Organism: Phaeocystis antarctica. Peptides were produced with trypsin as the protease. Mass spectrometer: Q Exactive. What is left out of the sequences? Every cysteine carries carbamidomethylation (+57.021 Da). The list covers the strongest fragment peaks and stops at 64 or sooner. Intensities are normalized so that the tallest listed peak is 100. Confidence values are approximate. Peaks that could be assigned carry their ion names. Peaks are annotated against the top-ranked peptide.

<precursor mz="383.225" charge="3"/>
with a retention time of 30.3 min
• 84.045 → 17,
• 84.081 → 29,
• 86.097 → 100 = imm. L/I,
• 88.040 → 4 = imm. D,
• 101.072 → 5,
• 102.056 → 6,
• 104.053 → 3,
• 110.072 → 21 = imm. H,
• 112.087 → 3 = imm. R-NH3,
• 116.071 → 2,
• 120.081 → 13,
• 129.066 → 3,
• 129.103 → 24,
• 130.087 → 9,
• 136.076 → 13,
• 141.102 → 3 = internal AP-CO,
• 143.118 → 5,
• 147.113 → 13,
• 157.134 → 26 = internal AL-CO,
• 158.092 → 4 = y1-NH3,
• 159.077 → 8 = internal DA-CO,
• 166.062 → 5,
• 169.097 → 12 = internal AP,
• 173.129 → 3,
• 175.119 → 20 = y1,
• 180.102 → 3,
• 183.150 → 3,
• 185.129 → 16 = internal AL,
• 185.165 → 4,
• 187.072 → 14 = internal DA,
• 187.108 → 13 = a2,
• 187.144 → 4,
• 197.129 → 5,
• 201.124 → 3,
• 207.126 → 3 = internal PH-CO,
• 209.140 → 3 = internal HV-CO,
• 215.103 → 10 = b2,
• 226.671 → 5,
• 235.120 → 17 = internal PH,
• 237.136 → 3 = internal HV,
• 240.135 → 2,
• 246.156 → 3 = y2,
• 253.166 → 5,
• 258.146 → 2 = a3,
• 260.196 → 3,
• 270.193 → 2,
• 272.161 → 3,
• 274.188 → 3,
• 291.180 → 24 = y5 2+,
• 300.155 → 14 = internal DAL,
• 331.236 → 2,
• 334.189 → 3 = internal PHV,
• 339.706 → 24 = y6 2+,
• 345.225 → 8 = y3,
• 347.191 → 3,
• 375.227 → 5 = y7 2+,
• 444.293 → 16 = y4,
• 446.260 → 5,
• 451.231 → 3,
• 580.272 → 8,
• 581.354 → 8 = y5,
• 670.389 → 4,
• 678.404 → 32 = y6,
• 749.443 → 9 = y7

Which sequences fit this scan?
VDALAPHVVAR (confidence 99%)